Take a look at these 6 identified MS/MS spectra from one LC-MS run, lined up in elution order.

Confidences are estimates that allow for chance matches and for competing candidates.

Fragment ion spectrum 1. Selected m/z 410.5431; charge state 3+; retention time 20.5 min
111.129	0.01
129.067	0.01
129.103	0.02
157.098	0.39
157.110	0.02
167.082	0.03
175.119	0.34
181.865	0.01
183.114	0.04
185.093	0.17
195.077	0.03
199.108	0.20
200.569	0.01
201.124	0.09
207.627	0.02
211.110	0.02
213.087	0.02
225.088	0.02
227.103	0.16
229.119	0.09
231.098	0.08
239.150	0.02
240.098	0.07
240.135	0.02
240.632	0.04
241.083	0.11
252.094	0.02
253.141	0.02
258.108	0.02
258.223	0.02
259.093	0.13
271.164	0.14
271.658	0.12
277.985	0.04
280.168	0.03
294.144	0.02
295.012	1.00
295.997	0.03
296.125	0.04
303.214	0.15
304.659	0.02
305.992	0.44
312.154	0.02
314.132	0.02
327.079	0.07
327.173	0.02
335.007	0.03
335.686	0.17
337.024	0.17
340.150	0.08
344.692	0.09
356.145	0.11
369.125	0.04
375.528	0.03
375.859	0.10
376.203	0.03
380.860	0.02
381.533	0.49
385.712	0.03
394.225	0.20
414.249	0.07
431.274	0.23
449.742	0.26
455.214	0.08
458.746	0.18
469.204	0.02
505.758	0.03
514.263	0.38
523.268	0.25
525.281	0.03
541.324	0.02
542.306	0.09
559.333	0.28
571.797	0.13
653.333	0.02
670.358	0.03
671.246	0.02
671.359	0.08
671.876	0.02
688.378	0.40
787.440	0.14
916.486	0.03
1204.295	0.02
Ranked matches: {"SPEEVEQQKR": "99%"}
Modifications: none
Elemental formula: C50H84N16O20
Backbone bonds with an ion: 9 of 9
Observed mass: 1228.607 Da
Fragment annotation: y9³⁺ = 381.533 | y5 = 688.378 | a2 = 157.098 | y8-H2O²⁺ = 514.263 | y1 = 175.119 | y4 = 559.333 | y7-H2O²⁺ = 449.742 | y8²⁺ = 523.268 | y3 = 431.274 | PE-CO internal = 199.108 | y6²⁺ = 394.225 | y7²⁺ = 458.746 | b2 = 185.093 | y5-H2O²⁺ = 335.686 | PE internal = 227.103 | y2 = 303.214 | y6 = 787.440 | EE internal = 259.093 | y9²⁺ = 571.797 | y4-NH3²⁺ = 271.658 | PEE internal = 356.145 | EE-H2O internal = 241.083 | EV internal = 229.119 | y4-NH3 = 542.306 | EV-CO internal = 201.124 | y5²⁺ = 344.692 | PEEV internal = 455.214 | EE-CO internal = 231.098 | y3-NH3 = 414.249 | EQ-H2O internal = 240.098 | b3-H2O = 296.125 | b2-H2O = 167.082 | y5-H2O = 670.358 | y7 = 916.486 | y6-NH3²⁺ = 385.712 | y4²⁺ = 280.168 | y4-H2O = 541.324 | b3 = 314.132 | y3-NH3²⁺ = 207.627 | EV-H2O internal = 211.110 | y1-H2O = 157.110 | EQ internal = 258.108

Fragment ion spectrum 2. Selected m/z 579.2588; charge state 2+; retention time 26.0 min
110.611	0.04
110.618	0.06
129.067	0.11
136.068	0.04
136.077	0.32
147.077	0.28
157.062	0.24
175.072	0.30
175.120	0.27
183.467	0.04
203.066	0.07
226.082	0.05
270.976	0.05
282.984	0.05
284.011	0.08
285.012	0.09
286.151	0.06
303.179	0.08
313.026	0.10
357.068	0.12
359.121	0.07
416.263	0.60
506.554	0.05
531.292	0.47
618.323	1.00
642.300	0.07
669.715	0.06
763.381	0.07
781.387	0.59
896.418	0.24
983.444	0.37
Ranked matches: {"SSSDYSDLQR": "99%"}
Modifications: none
Elemental formula: C46H72N14O21
Backbone bonds with an ion: 8 of 9
Observed mass: 1156.503 Da
Fragment annotation: y5 = 618.323 | y3 = 416.263 | y6 = 781.387 | y4 = 531.292 | y8 = 983.444 | Y immonium = 136.077 | b2 = 175.072 | a2 = 147.077 | y1 = 175.120 | y7 = 896.418 | b2-H2O = 157.062 | y2 = 303.179 | y6-H2O = 763.381 | b4-H2O = 359.121 | SD internal = 203.066 | y2-NH3 = 286.151

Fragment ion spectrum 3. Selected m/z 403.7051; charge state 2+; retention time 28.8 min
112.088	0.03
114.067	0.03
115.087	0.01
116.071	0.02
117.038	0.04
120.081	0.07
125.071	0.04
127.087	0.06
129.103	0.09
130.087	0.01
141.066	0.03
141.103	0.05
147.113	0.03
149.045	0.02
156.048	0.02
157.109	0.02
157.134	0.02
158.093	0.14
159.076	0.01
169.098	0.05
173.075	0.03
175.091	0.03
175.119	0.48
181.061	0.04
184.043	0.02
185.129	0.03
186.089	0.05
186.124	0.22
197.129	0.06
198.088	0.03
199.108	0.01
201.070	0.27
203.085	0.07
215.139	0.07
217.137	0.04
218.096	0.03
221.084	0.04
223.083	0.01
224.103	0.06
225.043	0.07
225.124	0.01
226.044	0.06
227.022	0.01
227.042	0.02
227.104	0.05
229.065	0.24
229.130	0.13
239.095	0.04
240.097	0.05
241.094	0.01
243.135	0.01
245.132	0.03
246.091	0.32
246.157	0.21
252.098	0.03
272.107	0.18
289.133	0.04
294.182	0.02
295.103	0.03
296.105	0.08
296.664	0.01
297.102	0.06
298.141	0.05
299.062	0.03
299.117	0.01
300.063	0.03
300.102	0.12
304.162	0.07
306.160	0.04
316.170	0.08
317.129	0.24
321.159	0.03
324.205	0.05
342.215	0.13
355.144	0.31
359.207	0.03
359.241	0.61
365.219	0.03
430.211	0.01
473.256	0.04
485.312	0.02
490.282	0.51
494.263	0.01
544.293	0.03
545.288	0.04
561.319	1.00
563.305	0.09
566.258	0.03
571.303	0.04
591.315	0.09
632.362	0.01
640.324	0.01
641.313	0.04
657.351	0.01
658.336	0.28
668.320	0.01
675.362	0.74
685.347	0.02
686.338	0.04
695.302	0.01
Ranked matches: {"MNAMLAR": "99%"}
Modifications: none
Elemental formula: C32H59N11O9S2
Backbone bonds with an ion: 6 of 6
Observed mass: 805.396 Da
Fragment annotation: y5 = 561.319 | y6 = 675.362 | y3 = 359.241 | y4 = 490.282 | y1 = 175.119 | b2 = 246.091 | y6-NH3 = 658.336 | b2-NH3 = 229.065 | b3 = 317.129 | y2 = 246.157 | y1-NH3 = 158.093 | y2-NH3 = 229.130 | y3-NH3 = 342.215 | b3-NH3 = 300.102 | AML internal = 316.170 | AM internal = 203.085 | NA internal = 186.089 | y4-NH3 = 473.256 | ML-CO internal = 217.137 | a3 = 289.133 | ML internal = 245.132 | LA internal = 185.129 | y5-NH3 = 544.293 | AM-CO internal = 175.091 | a2 = 218.096 | R-NH3 immonium = 112.088 | LA-CO internal = 157.134 | y1-H2O = 157.109 | b3-H2O = 299.117 | NAML internal = 430.211

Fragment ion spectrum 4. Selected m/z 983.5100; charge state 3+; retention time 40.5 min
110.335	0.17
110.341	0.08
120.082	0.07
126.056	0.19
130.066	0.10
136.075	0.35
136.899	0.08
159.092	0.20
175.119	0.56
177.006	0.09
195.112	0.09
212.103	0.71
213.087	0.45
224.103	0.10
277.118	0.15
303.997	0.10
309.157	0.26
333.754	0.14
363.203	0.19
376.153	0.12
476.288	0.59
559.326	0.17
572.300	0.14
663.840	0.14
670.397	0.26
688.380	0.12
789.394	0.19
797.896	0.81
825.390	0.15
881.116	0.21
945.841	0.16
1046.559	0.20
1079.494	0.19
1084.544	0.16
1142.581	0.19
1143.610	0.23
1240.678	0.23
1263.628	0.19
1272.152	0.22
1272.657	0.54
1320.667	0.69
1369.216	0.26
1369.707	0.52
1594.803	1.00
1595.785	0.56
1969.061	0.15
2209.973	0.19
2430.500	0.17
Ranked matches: {"GGPPPPPALPTWSVPNGPSPEEVEQQKR": "90%"}
Modifications: none
Elemental formula: C132H202N36O41
Backbone bonds with an ion: 9 of 27
Observed mass: 2947.508 Da
Fragment annotation: y14 = 1594.803 | y14²⁺ = 797.896 | b3 = 212.103 | y24²⁺ = 1320.667 | PPPAL internal = 476.288 | y1 = 175.119 | y23²⁺ isotope = 1272.657 | y25²⁺ isotope = 1369.707 | y25²⁺ = 1369.216 | b4 = 309.157 | y23²⁺ = 1272.152 | W immonium = 159.092 | y14-NH3²⁺ = 789.394 | y23-NH3²⁺ = 1263.628 | PPPA internal = 363.203 | y9 = 1142.581 | y4 = 559.326 | y11²⁺ = 663.840 | y5 = 688.380 | PP internal = 195.112

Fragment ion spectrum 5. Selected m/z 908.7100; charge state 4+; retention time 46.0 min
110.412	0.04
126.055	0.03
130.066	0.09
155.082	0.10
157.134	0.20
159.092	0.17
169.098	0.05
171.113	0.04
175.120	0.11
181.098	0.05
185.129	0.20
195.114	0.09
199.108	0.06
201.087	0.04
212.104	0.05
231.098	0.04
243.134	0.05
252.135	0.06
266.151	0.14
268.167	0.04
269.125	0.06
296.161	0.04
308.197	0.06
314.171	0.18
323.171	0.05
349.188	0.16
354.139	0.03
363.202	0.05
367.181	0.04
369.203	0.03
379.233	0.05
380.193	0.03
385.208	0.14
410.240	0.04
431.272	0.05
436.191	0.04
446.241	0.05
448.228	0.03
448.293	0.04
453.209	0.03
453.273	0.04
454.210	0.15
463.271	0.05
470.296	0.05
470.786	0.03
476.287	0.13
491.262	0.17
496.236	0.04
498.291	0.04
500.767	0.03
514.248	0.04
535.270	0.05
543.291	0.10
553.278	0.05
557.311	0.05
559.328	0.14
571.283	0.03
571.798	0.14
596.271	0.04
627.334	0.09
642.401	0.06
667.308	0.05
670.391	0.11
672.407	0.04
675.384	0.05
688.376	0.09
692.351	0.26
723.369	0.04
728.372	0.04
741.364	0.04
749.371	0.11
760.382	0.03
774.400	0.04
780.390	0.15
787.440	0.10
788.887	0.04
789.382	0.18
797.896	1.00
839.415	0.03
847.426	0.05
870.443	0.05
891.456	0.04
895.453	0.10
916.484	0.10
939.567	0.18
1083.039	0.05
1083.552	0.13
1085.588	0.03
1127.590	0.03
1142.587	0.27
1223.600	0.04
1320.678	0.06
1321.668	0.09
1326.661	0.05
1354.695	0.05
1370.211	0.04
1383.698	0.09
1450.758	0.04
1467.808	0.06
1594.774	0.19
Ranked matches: {"ALEALEGGGPPPPPALPTWSVPNGPSPEEVEQQKR": "90%"}
Modifications: none
Elemental formula: C162H251N43O52
Backbone bonds with an ion: 23 of 34
Observed mass: 3630.811 Da
Fragment annotation: y14²⁺ = 797.896 | y9 = 1142.587 | y12²⁺ = 692.351 | a2 = 157.134 | b2 = 185.129 | y14 = 1594.774 | b3 = 314.171 | y14-NH3²⁺ = 789.382 | W immonium = 159.092 | GPPP internal = 349.188 | b9-H2O = 780.390 | b4 = 385.208 | y4 = 559.328 | y9²⁺ = 571.798 | PPA internal = 266.151 | PPPAL internal = 476.287 | y1 = 175.120 | y13²⁺ = 749.371 | y7 = 916.484 | GP internal = 155.082 | b10 = 895.453 | y6 = 787.440 | b6 = 627.334 | y5 = 688.376 | PP internal = 195.114 | y12 = 1383.698 | b16 = 1467.808 | PT internal = 199.108 | PNG internal = 269.125 | GPP internal = 252.135 | y24²⁺ = 1320.678 | PPPA internal = 363.202 | b15 = 1354.695 | y15²⁺ = 847.426 | y11 = 1326.661 | PPAL internal = 379.233 | y19²⁺ = 1083.039 | LE internal = 243.134 | PT-H2O internal = 181.098 | a5 = 470.296 | y3 = 431.272 | PPPPPA internal = 557.311 | PN internal = 212.104 | PA internal = 169.098 | y14-H2O²⁺ = 788.887 | b3-H2O = 296.161 | PT-CO internal = 171.113 | b5 = 498.291 | b8-H2O = 723.369 | y22²⁺ = 1223.600 | EA internal = 201.087 | b8 = 741.364 | PNGPS internal = 453.209

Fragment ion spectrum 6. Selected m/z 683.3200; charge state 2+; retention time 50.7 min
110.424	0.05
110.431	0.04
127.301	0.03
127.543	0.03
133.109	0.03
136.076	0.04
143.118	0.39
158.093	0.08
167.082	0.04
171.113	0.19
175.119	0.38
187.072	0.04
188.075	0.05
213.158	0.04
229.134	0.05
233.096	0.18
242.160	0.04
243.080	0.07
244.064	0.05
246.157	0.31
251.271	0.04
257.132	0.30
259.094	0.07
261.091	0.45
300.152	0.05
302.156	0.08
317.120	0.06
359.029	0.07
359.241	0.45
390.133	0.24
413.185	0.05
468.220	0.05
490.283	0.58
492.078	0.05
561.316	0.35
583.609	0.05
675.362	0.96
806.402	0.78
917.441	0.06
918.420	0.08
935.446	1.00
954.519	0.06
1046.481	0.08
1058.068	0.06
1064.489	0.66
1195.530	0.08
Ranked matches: {"GLMEEMNAMLAR": "99%"}
Modifications: none
Elemental formula: C55H96N16O18S3
Backbone bonds with an ion: 10 of 11
Observed mass: 1364.625 Da
Fragment annotation: y8 = 935.446 | y6 = 675.362 | y7 = 806.402 | y9 = 1064.489 | y4 = 490.283 | ME internal = 261.091 | y3 = 359.241 | a2 = 143.118 | y1 = 175.119 | y5 = 561.316 | y2 = 246.157 | MEE internal = 390.133 | b2 = 171.113 | ME-CO internal = 233.096 | y9-H2O = 1046.481 | b3 = 302.156 | y8-NH3 = 918.420 | y1-NH3 = 158.093 | y10 = 1195.530 | ME-H2O internal = 243.080 | EE internal = 259.094 | y8-H2O = 917.441 | b4-H2O = 413.185

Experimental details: The material is from Homo sapiens. Fragmented by HCD.